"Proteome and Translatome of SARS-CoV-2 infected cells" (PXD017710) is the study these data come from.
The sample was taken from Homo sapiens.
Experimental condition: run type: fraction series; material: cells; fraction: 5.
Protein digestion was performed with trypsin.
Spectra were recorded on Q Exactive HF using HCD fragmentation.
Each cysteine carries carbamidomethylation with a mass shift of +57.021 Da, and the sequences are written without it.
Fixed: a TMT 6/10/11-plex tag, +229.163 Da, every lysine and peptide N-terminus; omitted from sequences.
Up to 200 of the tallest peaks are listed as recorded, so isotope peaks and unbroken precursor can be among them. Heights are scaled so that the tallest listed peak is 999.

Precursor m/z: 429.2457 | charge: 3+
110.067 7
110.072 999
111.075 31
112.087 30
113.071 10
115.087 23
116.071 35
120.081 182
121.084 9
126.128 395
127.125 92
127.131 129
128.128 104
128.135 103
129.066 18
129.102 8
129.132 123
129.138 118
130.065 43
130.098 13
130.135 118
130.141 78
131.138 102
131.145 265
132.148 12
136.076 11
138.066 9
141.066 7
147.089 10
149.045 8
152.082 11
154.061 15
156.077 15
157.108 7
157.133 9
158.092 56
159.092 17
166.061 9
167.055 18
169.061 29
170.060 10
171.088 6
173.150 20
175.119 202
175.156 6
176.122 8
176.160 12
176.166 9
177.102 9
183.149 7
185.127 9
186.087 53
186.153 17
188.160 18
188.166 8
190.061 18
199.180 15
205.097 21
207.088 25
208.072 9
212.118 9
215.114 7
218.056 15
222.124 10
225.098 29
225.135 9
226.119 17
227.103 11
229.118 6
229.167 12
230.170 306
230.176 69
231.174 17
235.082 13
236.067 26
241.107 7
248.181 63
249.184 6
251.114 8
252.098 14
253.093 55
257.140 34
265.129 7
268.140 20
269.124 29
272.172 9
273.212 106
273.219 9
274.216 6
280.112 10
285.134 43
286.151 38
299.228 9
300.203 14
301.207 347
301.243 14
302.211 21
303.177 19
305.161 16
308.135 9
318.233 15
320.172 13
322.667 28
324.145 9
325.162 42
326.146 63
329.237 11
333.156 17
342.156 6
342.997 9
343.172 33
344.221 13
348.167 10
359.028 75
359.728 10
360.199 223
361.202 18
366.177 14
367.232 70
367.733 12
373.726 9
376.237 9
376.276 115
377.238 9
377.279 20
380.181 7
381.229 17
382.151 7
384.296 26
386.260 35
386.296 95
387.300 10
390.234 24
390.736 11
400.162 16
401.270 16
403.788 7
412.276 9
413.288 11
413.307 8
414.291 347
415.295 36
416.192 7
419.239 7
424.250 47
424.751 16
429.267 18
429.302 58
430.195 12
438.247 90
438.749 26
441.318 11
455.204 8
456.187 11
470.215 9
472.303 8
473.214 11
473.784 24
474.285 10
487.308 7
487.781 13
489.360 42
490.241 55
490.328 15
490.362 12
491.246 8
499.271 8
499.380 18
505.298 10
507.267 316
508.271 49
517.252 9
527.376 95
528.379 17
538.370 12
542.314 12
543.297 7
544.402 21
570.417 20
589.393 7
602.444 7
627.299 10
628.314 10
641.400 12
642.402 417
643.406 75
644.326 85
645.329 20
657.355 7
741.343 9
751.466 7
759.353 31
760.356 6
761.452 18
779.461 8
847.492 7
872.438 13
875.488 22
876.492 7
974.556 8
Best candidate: AIIDHFGQR
P(correct): 99%
Modified residues: only the fixed ones
Molecular formula: C55[13C]4H93N16[15N]O15
Mass error: +0.9 ppm
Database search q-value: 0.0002
Taxon: Homo sapiens
Observed mass: 1284.715 Da
Order taken from the database: none
Fragment ions: 110.07 H immonium, 642.40 b4, 126.13 tag reporter, 414.29 b2, 301.21 b1, 507.27 y4, 230.17 intact tag, 131.15 tag reporter, 360.20 y3, 175.12 y1, 120.08 F immonium, 127.13 tag reporter, 129.13 tag reporter, 130.14 tag reporter, 129.14 tag reporter, 273.21 a1, 128.13 tag reporter, 128.14 tag reporter, 131.14 tag reporter, 527.38 b3, 386.30 a2, 127.13 tag reporter, 644.33 y5, 130.14 tag reporter, 643.41 b4 iso1, 158.09 y1-NH3, 490.24 y4-NH3, 253.09 int DH, 186.09 int GQ, 508.27 y4 iso1, 285.13 int HF, 286.15 y2-NH3, 415.30 b2 iso1, 257.14 int HF-CO, 343.17 y3-NH3, 759.35 y6, 111.08 H immonium iso1, 112.09 R-NH3 immonium, 225.10 int DH-CO, 322.67 y5++, 390.23 b5++, 302.21 b1 iso1, 205.10 int FG, 645.33 y5 iso1, 303.18 y2, 361.20 y3 iso1, 499.38 a3, 761.45 b5-H2O, 231.17 intact tag iso1, 528.38 b3 iso1, 333.16 int FGQ, 381.23 b5-H2O++, 400.16 int DHF, 366.18 int IDH, 872.44 y7, 132.15 tag reporter iso1, 390.74 b5++ iso1, 387.30 a2 iso1, 627.30 y5-NH3, 741.34 y6-H2O, 121.08 F immonium iso1, 177.10 int FG-CO, 470.22 int HFGQ, 176.12 y1 iso1, 491.25 y4-NH3 iso1, 779.46 b5, 380.18 y6++, 157.11 y1-H2O, 751.47 a5, 274.22 a1 iso1, 342.16 int HFG, 760.36 y6 iso1, 229.12 int ID